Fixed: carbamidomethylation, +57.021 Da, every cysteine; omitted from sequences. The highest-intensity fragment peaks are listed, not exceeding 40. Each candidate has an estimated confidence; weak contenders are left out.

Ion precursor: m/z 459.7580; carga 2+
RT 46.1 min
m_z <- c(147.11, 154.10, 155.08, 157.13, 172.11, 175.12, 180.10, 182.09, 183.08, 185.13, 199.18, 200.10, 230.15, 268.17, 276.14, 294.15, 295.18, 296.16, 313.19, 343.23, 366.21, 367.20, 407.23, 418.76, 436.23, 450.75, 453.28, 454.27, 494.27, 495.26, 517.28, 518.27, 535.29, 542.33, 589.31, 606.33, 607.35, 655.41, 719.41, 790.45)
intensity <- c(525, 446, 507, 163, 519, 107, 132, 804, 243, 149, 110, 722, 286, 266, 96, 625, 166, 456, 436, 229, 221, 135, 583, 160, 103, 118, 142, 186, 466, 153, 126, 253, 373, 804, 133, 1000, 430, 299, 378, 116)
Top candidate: QAIAQLM[Oxidation]K - high, 99%
Modifications: oxidation on M7 | Formula: C39H71N11O12S | Precursor error: +1.1 ppm | Share of listed intensity explained: 84% | Cleavages seen: 7 of 7 | Observed mass: 917.501 Da | Order not fixed by the main ion series: none
What each peak is: y_1 at 147.11, internal AI-CO at 157.13, a_2 at 172.11, b_2-H2O at 182.09, b_2-NH3 at 183.08, internal AI at 185.13, b_2 at 200.10, y_2-CH4SO at 230.15, y_2-H2O at 276.14, y_2 at 294.15, b_3-H2O at 295.18, b_3-NH3 at 296.16, b_3 at 313.19, y_3-CH4SO at 343.23, b_4-H2O at 366.21, b_4-NH3 at 367.20, y_3 at 407.23, prec-H2O²⁺ at 450.75, b_5-H2O at 494.27, b_5-NH3 at 495.26, y_4-H2O at 517.28, y_4-NH3 at 518.27, y_4 at 535.29, y_5-CH4SO at 542.33, y_5-NH3 at 589.31, y_5 at 606.33, b_6-H2O at 607.35, y_6-CH4SO at 655.41, y_6 at 719.41, y_7 at 790.45

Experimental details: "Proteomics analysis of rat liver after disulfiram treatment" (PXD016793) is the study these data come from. Species of origin: Rattus norvegicus. Liver homogenized in sodium deoxycholate buffer, reduced/alkylated (TCEP, chloroacetamide), trypsin digested, SDB-RPS StageTip cleanup; nanoLC C18 120 min gradient, Q Exactive HF-X DDA top20 HCD positive mode; MaxQuant LFQ. Sample details: strain: Sprague-Dawley; material: liver; treatment: none (standard diet alone); dose: 0 mg/kg body weight; medium: standard diet; time: 12 weeks. Enzymatic digestion was performed using trypsin. Fragmentation method: HCD.